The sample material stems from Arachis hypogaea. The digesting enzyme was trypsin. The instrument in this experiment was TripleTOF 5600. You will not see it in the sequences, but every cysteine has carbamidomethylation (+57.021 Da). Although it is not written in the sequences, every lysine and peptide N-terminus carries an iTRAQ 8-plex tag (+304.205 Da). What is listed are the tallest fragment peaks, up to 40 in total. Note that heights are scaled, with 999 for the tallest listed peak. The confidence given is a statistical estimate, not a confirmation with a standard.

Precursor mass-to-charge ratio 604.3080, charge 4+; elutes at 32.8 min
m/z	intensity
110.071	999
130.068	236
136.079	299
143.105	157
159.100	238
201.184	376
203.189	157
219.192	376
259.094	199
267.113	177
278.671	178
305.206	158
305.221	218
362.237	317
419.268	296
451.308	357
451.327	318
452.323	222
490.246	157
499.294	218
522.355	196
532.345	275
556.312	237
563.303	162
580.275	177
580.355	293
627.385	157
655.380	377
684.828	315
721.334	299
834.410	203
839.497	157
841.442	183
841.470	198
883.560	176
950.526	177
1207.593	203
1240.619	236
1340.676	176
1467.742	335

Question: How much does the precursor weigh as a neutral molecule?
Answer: 2413.203 Da, from (m/z − 1.00728) × 4.

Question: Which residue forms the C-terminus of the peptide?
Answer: Valine (V).

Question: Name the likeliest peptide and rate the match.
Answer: GHGVWHFDQVLLHEEAHV
Confidence: confident, 99%
Could also be: nothing close

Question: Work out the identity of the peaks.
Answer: y6 = 721.334, y7 = 834.410, b1 = 362.237, b2 = 499.294, b3 = 556.312, b4 = 655.380, b5 = 841.470, b7++ = 563.303, b8 = 1240.619, b9++ = 684.828, b10 = 1467.742, a4 = 627.385, imm. H = 110.071

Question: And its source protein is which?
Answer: Ferritin (Ahy_A02g006583, A0A445EA24), residues 242 to 259; number of other genes with the same peptide: 1.

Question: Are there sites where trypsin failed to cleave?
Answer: No, none.

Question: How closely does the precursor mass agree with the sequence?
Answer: Calculated m/z 604.3131 implies an error of -8.5 ppm.